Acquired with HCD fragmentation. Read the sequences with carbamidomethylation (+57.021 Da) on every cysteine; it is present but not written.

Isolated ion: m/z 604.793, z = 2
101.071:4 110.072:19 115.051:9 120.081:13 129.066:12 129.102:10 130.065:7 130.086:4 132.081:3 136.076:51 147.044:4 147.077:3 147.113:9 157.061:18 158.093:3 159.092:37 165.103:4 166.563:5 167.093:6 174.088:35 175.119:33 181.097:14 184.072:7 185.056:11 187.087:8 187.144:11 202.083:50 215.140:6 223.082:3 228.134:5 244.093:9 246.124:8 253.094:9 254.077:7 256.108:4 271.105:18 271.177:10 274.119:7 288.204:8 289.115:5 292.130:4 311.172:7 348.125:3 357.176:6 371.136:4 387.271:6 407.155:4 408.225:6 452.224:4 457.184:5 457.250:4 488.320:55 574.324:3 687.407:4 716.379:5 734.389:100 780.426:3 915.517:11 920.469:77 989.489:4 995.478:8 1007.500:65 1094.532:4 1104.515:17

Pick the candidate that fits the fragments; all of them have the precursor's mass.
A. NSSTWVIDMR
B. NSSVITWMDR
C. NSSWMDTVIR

C: NSSWMDTVIR.

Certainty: 0.99
Peak labels: {"y1": 175.119, "y2": 288.204, "y3": 387.271, "y4": 488.320, "y6": 734.389, "y7": 920.469, "y8": 1007.500, "y9": 1094.532, "b2": 202.083, "b3": 289.115, "y1-NH3": 158.093, "y2-NH3": 271.177, "y6-H2O": 716.379, "y7-NH3(2+)": 452.224, "y8-H2O": 989.489, "b2-H2O": 184.072, "b2-NH3": 185.056, "b3-H2O": 271.105, "b4-H2O": 457.184, "a2": 174.088, "int. SW-CO": 246.124, "int. SW-H2O": 256.108, "int. SW": 274.119, "int. MDT": 348.125, "imm(W)": 159.092}